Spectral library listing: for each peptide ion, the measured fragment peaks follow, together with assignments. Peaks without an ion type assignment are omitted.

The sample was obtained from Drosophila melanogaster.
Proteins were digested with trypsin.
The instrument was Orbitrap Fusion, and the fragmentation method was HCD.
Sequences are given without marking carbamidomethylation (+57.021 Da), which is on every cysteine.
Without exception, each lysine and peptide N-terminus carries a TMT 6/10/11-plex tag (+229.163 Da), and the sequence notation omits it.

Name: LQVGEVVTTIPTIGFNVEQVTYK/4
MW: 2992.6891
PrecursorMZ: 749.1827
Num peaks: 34
120.081 21 imm(F)
136.076 14 imm(Y)
171.113 17 int(IG)
173.128 6 int(VT-CO)
181.097 13 int(PT-H2O)
183.113 6 int(VT-H2O)
187.071 10 int(GE)
199.108 20 int(PT)
201.123 7 int(VT)
230.170 27 tag ion
262.119 5 int(FN)
319.140 6 int(GFN)
343.255 7 b1
369.214 6 int(PTIG)
376.276 42 y1
471.313 18 b2
539.339 27 y2
570.382 20 b3
627.404 10 b4
640.387 66 y3
728.449 15 a5
739.457 17 y4
756.445 89 b5
855.513 100 b6
862.974 9 y13(2+)
867.514 18 y5
954.584 30 b7
996.557 12 y6
1037.622 7 b8-H2O
1095.623 6 y7
1096.627 7 y7 iso1
1138.666 17 b9-H2O
1209.671 7 y8
1413.755 6 y10
Confidence: very strong

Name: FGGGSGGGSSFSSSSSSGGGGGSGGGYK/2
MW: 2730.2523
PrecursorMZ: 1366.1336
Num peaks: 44
230.170 100 tag ion
349.244 10 a1
376.276 30 y1
377.238 24 b1
434.260 11 b2
491.281 6 b3
520.307 5 a4
539.339 10 y2
548.304 9 b4
596.360 14 y3
607.341 5 a5
635.334 14 b5
653.381 10 y4
692.354 4 b6
710.403 24 y5
749.379 9 b7
797.435 9 y6
806.398 11 b8
854.458 13 y7
893.430 16 b9
911.477 14 y8
952.467 7 a10
968.499 11 y9
980.468 8 b10
1025.522 12 y10
1082.540 12 y11
1099.532 6 a11
1109.524 5 b11-H2O
1127.529 6 b11
1128.533 7 b11 iso1
1169.571 9 y12
1214.561 9 b12
1256.604 12 y13
1301.594 4 b13
1302.586 6 b13 iso1
1343.636 12 y14
1357.629 16 precursor-NH3(2+)
1388.631 4 b14
1389.625 4 b14 iso1
1430.672 7 y15
1431.665 9 y15 iso1
1517.696 6 y16
1518.698 9 y16 iso1
1604.733 7 y17
Confidence: very strong